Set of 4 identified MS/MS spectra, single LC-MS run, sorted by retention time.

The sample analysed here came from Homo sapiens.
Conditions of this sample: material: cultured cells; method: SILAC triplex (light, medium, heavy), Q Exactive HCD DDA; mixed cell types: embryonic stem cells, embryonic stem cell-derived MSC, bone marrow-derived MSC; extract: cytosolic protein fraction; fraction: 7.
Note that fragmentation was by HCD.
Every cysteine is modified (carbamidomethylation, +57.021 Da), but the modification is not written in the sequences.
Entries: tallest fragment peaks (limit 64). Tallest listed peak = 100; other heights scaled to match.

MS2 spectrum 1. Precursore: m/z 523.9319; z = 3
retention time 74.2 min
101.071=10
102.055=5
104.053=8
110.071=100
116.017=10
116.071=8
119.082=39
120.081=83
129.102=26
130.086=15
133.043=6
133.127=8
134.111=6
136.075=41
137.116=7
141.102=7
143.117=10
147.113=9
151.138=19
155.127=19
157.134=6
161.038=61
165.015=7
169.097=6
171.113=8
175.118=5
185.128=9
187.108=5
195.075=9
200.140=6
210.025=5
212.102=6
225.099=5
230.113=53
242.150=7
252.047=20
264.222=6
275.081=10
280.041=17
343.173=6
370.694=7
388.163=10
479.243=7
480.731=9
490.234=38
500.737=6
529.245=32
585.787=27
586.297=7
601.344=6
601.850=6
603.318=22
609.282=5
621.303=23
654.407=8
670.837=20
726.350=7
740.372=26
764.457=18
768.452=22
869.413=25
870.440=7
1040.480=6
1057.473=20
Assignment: TQVALGMEHLSNNR, 99%
Fragment assignments:
101.071=10 (Q immonium)
102.055=5 (E immonium)
104.053=8 (M immonium)
110.071=100 (H immonium)
116.017=10 (unassigned)
116.071=8 (unassigned)
119.082=39 (unassigned)
120.081=83 (unassigned)
129.102=26 (unassigned)
130.086=15 (unassigned)
133.043=6 (unassigned)
133.127=8 (unassigned)
134.111=6 (unassigned)
136.075=41 (unassigned)
137.116=7 (unassigned)
141.102=7 (unassigned)
143.117=10 (VA-CO internal)
147.113=9 (unassigned)
151.138=19 (unassigned)
155.127=19 (unassigned)
157.134=6 (AL-CO internal)
161.038=61 (unassigned)
165.015=7 (unassigned)
169.097=6 (unassigned)
171.113=8 (VA internal)
175.118=5 (y1)
185.128=9 (AL internal)
187.108=5 (unassigned)
195.075=9 (unassigned)
200.140=6 (unassigned)
210.025=5 (unassigned)
212.102=6 (b2-H2O)
225.099=5 (unassigned)
230.113=53 (b2)
242.150=7 (ALG internal)
252.047=20 (unassigned)
264.222=6 (unassigned)
275.081=10 (unassigned)
280.041=17 (unassigned)
343.173=6 (unassigned)
370.694=7 (y6++)
388.163=10 (unassigned)
479.243=7 (unassigned)
480.731=9 (unassigned)
490.234=38 (y4)
500.737=6 (y8++)
529.245=32 (y9++)
585.787=27 (y10++)
586.297=7 (y5-NH3)
601.344=6 (unassigned)
601.850=6 (unassigned)
603.318=22 (y5)
609.282=5 (unassigned)
621.303=23 (y11++)
654.407=8 (unassigned)
670.837=20 (y12++)
726.350=7 (y13-NH3++)
740.372=26 (y6)
764.457=18 (unassigned)
768.452=22 (unassigned)
869.413=25 (y7)
870.440=7 (unassigned)
1040.480=6 (unassigned)
1057.473=20 (y9)

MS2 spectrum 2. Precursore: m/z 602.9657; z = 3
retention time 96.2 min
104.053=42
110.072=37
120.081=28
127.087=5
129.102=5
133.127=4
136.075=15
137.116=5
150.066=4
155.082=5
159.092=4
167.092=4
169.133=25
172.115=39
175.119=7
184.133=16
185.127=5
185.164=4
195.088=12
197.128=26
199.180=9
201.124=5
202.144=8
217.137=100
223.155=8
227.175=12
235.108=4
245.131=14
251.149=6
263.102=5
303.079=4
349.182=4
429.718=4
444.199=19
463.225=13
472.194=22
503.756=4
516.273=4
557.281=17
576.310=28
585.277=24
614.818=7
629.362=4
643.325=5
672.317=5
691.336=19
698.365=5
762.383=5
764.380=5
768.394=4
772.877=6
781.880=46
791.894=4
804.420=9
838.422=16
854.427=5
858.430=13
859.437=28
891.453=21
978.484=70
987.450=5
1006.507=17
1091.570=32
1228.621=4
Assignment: MLGGYGHISSIDINSSR, 99%
Fragment assignments:
104.053=42 (M immonium)
110.072=37 (H immonium)
120.081=28 (unassigned)
127.087=5 (unassigned)
129.102=5 (unassigned)
133.127=4 (unassigned)
136.075=15 (Y immonium)
137.116=5 (unassigned)
150.066=4 (unassigned)
155.082=5 (unassigned)
159.092=4 (unassigned)
167.092=4 (GH-CO internal)
169.133=25 (unassigned)
172.115=39 (unassigned)
175.119=7 (y1)
184.133=16 (unassigned)
185.127=5 (unassigned)
185.164=4 (unassigned)
195.088=12 (GH internal)
197.128=26 (unassigned)
199.180=9 (unassigned)
201.124=5 (IS internal)
202.144=8 (unassigned)
217.137=100 (a2)
223.155=8 (HI-CO internal)
227.175=12 (unassigned)
235.108=4 (unassigned)
245.131=14 (b2)
251.149=6 (HI internal)
263.102=5 (unassigned)
303.079=4 (unassigned)
349.182=4 (y3)
429.718=4 (unassigned)
444.199=19 (unassigned)
463.225=13 (y4)
472.194=22 (unassigned)
503.756=4 (unassigned)
516.273=4 (unassigned)
557.281=17 (unassigned)
576.310=28 (y5)
585.277=24 (unassigned)
614.818=7 (y11++)
629.362=4 (unassigned)
643.325=5 (y12++)
672.317=5 (unassigned)
691.336=19 (y6)
698.365=5 (unassigned)
762.383=5 (unassigned)
764.380=5 (unassigned)
768.394=4 (unassigned)
772.877=6 (y15-H2O++)
781.880=46 (y15++)
791.894=4 (unassigned)
804.420=9 (y7)
838.422=16 (y16++)
854.427=5 (unassigned)
858.430=13 (unassigned)
859.437=28 (unassigned)
891.453=21 (y8)
978.484=70 (y9)
987.450=5 (unassigned)
1006.507=17 (unassigned)
1091.570=32 (y10)
1228.621=4 (y11)

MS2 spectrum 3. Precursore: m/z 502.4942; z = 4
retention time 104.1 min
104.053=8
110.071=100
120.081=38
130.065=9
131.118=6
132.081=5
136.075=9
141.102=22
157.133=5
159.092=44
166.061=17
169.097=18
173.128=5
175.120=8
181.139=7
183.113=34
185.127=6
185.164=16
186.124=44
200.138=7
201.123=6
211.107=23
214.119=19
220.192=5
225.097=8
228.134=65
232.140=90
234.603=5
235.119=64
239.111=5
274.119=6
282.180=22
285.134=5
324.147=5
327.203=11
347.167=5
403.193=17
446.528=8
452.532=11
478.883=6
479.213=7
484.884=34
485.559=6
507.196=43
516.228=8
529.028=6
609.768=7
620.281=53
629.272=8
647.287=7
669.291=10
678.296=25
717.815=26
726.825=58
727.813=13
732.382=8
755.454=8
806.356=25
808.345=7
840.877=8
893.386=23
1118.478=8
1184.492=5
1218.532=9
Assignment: LNVLDPHTSHSWLCDGR, 99%
Fragment assignments:
104.053=8 (unassigned)
110.071=100 (H immonium)
120.081=38 (unassigned)
130.065=9 (unassigned)
131.118=6 (unassigned)
132.081=5 (unassigned)
136.075=9 (unassigned)
141.102=22 (unassigned)
157.133=5 (unassigned)
159.092=44 (W immonium)
166.061=17 (unassigned)
169.097=18 (unassigned)
173.128=5 (unassigned)
175.120=8 (y1)
181.139=7 (unassigned)
183.113=34 (unassigned)
185.127=6 (unassigned)
185.164=16 (unassigned)
186.124=44 (NV-CO internal)
200.138=7 (a2)
201.123=6 (unassigned)
211.107=23 (b2-NH3)
214.119=19 (NV internal)
220.192=5 (unassigned)
225.097=8 (SH internal)
228.134=65 (b2)
232.140=90 (y2)
234.603=5 (unassigned)
235.119=64 (PH internal)
239.111=5 (HT internal)
274.119=6 (SW internal)
282.180=22 (unassigned)
285.134=5 (unassigned)
324.147=5 (unassigned)
327.203=11 (b3)
347.167=5 (y3)
403.193=17 (unassigned)
446.528=8 (unassigned)
452.532=11 (y11+++)
478.883=6 (unassigned)
479.213=7 (unassigned)
484.884=34 (y12+++)
485.559=6 (unassigned)
507.196=43 (y4)
516.228=8 (unassigned)
529.028=6 (unassigned)
609.768=7 (y10++)
620.281=53 (y5)
629.272=8 (unassigned)
647.287=7 (PHTSHS internal)
669.291=10 (y11-H2O++)
678.296=25 (y11++)
717.815=26 (y12-H2O++)
726.825=58 (y12++)
727.813=13 (unassigned)
732.382=8 (unassigned)
755.454=8 (unassigned)
806.356=25 (y6)
808.345=7 (unassigned)
840.877=8 (y14++)
893.386=23 (y7)
1118.478=8 (unassigned)
1184.492=5 (unassigned)
1218.532=9 (y10)

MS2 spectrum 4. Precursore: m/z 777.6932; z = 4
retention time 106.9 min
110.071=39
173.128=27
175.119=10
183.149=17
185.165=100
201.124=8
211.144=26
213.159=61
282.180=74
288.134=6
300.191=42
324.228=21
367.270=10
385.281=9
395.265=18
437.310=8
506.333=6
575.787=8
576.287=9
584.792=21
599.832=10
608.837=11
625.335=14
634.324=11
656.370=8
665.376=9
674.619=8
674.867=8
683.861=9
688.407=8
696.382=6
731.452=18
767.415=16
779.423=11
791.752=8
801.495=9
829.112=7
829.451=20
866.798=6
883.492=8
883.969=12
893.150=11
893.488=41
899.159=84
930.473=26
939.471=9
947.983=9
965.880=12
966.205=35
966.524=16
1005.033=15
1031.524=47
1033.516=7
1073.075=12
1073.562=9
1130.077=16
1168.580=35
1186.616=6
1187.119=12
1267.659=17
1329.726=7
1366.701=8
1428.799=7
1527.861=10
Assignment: LVSIPLLINHLQAESIVVHTYAAHALER, 99%
Fragment assignments:
110.071=39 (H immonium)
173.128=27 (SI-CO internal)
175.119=10 (y1)
183.149=17 (IP-CO internal)
185.165=100 (a2)
201.124=8 (SI internal)
211.144=26 (IP internal)
213.159=61 (b2)
282.180=74 (b3-H2O)
288.134=6 (unassigned)
300.191=42 (b3)
324.228=21 (IPL internal)
367.270=10 (unassigned)
385.281=9 (unassigned)
395.265=18 (b4-H2O)
437.310=8 (IPLL internal)
506.333=6 (unassigned)
575.787=8 (y10-H2O++)
576.287=9 (y10-NH3++)
584.792=21 (y10++)
599.832=10 (unassigned)
608.837=11 (unassigned)
625.335=14 (y5)
634.324=11 (y11++)
656.370=8 (unassigned)
665.376=9 (unassigned)
674.619=8 (unassigned)
674.867=8 (y12-H2O++)
683.861=9 (y12++)
688.407=8 (PLLINH internal)
696.382=6 (y6)
731.452=18 (unassigned)
767.415=16 (y7)
779.423=11 (unassigned)
791.752=8 (unassigned)
801.495=9 (unassigned)
829.112=7 (y22+++)
829.451=20 (unassigned)
866.798=6 (y23+++)
883.492=8 (unassigned)
883.969=12 (y16++)
893.150=11 (unassigned)
893.488=41 (unassigned)
899.159=84 (y24+++)
930.473=26 (y8)
939.471=9 (y17-NH3++)
947.983=9 (y17++)
965.880=12 (y26+++)
966.205=35 (unassigned)
966.524=16 (unassigned)
1005.033=15 (unassigned)
1031.524=47 (y9)
1033.516=7 (unassigned)
1073.075=12 (y19++)
1073.562=9 (unassigned)
1130.077=16 (y20++)
1168.580=35 (y10)
1186.616=6 (y21++)
1187.119=12 (y21++ iso1)
1267.659=17 (y11)
1329.726=7 (unassigned)
1366.701=8 (y12)
1428.799=7 (unassigned)
1527.861=10 (unassigned)